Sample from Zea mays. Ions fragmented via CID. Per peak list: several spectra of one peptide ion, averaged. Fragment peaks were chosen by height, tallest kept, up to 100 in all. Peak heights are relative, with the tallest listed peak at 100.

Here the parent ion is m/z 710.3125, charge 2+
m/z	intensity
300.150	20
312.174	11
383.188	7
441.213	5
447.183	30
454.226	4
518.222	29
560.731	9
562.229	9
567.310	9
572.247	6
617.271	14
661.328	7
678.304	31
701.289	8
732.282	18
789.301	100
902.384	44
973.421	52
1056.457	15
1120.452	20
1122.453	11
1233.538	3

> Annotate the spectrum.
789.301 y6 | 973.421 y8 | 902.384 y7 | 678.304 parent-CH4SO++ | 447.183 b4 | 518.222 b5 | 300.150 b3 | 1120.452 y9 | 732.282 y5 | 1056.457 y9-CH4SO | 617.271 y10++ | 312.174 y2 | 560.731 y9++ | 567.310 b6-CH4SO | 701.289 parent-H2O++ | 383.188 b4-CH4SO | 572.247 y4 | 441.213 y3 | 454.226 b5-CH4SO | 1233.538 y10

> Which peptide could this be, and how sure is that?
DALM(+15.99)ALGC(+57.02)MEHR 0.99

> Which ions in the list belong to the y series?
y2, y3, y4, y5, y6, y7, y8, y9 and y10.

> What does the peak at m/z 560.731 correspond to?
At m/z 560.731 the ion is y9++, which denotes the last 9 residues (MALGCMEHR), charge 2+.

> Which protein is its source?
Ferredoxin-dependent glutamate synthase, chloroplastic (GLSF, P23225), residues 117 to 128.

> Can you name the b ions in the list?
b3, b4 and b5.